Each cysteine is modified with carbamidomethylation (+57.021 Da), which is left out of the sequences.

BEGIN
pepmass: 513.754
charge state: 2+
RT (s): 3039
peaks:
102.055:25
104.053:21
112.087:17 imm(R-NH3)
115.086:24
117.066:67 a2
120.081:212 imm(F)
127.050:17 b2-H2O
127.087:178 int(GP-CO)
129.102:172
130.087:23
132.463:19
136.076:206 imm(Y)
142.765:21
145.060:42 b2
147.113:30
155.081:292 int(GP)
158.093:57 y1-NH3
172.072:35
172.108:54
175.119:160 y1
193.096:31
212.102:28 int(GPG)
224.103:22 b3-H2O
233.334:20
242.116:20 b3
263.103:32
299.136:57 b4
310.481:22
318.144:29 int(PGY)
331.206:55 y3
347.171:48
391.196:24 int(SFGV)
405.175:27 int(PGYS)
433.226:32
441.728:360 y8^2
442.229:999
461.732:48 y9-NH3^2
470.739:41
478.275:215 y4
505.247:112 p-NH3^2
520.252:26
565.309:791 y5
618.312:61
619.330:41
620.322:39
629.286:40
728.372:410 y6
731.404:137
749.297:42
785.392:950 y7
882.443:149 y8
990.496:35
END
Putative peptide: SGPGYSFGVR
Assignment confidence: 99%
Modifications: none; Chemical formula: C46H67N13O14; Calculated monoisotopic mass: 1025.4930 Da; Backbone bonds with an ion: 7 of 9; From protein: AT18965p (bs30h03.y1, Q9VCJ6); Neutral mass: 1025.493 Da; Residues whose order the peaks leave open: S1-G2, G8-V9

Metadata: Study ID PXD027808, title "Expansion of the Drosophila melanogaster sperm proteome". Source organism: Drosophila melanogaster. Recorded for this sample: strain: w1118; material: sperm from seminal vesicles; time: 7 days old; medium: cornmeal medium. The enzyme used for digestion was trypsin. These spectra were measured on Q Exactive.